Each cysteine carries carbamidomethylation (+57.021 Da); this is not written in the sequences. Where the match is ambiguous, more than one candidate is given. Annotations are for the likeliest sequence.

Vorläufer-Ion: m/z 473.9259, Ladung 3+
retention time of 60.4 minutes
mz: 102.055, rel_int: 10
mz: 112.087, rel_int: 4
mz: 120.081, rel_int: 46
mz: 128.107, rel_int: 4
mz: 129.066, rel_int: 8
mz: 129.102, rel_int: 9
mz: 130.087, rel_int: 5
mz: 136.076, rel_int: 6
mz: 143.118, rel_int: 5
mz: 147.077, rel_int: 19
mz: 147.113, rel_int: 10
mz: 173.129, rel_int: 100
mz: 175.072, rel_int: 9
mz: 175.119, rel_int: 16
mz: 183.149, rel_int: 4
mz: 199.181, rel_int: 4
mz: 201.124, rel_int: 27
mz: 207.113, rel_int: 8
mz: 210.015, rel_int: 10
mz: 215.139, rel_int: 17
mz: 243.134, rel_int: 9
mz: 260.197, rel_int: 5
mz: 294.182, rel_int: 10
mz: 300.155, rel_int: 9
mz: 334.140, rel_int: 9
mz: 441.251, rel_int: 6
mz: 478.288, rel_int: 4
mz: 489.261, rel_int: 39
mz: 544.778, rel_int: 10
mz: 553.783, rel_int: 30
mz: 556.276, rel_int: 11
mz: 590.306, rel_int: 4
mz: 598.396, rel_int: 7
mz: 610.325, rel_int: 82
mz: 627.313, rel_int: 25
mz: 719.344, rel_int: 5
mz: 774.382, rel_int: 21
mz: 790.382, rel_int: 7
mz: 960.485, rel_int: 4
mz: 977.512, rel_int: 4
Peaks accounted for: [(175.119, "y1"), (478.288, "y3"), (977.512, "y8"), (489.261, "y8++"), (553.783, "y9++"), (610.325, "y10++"), (201.124, "b2"), (590.306, "y4-NH3"), (719.344, "y5-NH3"), (790.382, "y6-NH3"), (960.485, "y8-NH3"), (544.778, "y9-H2O++"), (173.129, "a2"), (215.139, "int. LE-CO"), (243.134, "int. LE"), (300.155, "int. LEG"), (102.055, "imm E"), (112.087, "imm R-NH3"), (120.081, "imm F")]
Proposed peptide: SILEGLAEEFRR
Estimated confidence: 90%
Next best: none close
Modified residues: none; Calculated monoisotopic mass: 1418.7518 Da; Error: +2.9 ppm; Share of listed intensity explained: 69%; Backbone bonds with an ion: 5 of 11; Peptide ends: one end was not made by the enzyme; Order taken from the database: S1-I2, G5-E9, F10-R11

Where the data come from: Sample from Actinia fragacea. Recorded for this sample: extract: SDT buffer protein extract, trypsin digest. Cleavage enzyme: trypsin. Setup: Q Exactive HF, HCD.